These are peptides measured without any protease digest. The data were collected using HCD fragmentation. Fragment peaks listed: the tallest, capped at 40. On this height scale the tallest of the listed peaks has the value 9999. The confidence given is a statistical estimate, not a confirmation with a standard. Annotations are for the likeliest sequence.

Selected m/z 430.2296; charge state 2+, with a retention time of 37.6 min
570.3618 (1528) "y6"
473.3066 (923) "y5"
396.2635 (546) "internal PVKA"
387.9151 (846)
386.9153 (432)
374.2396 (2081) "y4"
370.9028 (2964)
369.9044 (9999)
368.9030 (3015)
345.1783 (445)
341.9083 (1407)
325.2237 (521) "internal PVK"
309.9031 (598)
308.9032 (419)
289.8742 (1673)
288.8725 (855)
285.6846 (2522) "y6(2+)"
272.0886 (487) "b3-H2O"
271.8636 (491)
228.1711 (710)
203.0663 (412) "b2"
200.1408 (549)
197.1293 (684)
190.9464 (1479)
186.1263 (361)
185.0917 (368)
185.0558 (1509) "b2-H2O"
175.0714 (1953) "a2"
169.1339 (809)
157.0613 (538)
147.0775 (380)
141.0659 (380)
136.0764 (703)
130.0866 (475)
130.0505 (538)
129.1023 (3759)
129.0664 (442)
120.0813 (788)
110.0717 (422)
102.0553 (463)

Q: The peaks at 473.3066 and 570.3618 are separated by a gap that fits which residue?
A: Measured gap 97.0552 versus residue mass 97.0528: a match to proline (P).

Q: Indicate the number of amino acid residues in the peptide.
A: It contains 9 residues.

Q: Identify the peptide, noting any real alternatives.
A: DSSPVKAGV [99%]